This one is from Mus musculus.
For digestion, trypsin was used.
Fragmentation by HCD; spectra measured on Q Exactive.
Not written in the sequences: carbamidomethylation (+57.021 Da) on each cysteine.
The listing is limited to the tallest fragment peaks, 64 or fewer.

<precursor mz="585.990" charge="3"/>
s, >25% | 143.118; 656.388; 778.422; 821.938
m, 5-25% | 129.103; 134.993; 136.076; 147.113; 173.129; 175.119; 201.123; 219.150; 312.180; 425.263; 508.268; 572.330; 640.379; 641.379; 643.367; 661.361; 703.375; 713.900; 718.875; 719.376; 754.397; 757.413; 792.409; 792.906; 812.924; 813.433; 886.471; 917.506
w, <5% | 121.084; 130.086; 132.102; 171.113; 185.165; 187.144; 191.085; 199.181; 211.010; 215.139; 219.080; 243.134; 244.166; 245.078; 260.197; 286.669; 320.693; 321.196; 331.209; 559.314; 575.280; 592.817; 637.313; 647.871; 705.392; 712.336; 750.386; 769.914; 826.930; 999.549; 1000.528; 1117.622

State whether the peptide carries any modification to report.
No, there is none to report.

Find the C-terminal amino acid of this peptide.
Arginine (R).

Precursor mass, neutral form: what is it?
It comes to 1754.948 Da, via (m/z − 1.00728) × 3.

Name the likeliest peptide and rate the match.
ISEDLRATLNAFLHR
Est. probability: 0.99

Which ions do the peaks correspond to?
173.13 a(2)
175.12 y(1)
187.14 internal TL-CO
201.12 b(2)
215.14 internal TL
245.08 internal ED
286.67 y(4)²⁺
312.18 y(2)
425.26 y(3)
572.33 y(4)
592.82 b(11)²⁺
643.37 y(5)
647.87 y(11)-NH3²⁺
656.39 y(11)²⁺
705.39 y(12)-NH3²⁺
713.90 y(12)²⁺
757.41 y(6)
769.91 y(13)-NH3²⁺
778.42 y(13)²⁺
813.43 y(14)-NH3²⁺
821.94 y(14)²⁺
886.47 b(8)
999.55 b(9)

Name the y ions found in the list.
y1, y2, y3, y4, y5, y6, y11, y12, y13 and y14.

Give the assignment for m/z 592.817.
m/z 592.817 is identified as b(11)²⁺, representing the first 11 residues (ISEDLRATLNA), charge 2+.

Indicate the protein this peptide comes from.
ATPase family AAA domain-containing protein 3A (Atad3a, Q925I1), residues 424 to 438.

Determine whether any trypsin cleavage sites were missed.
1 found, after R6.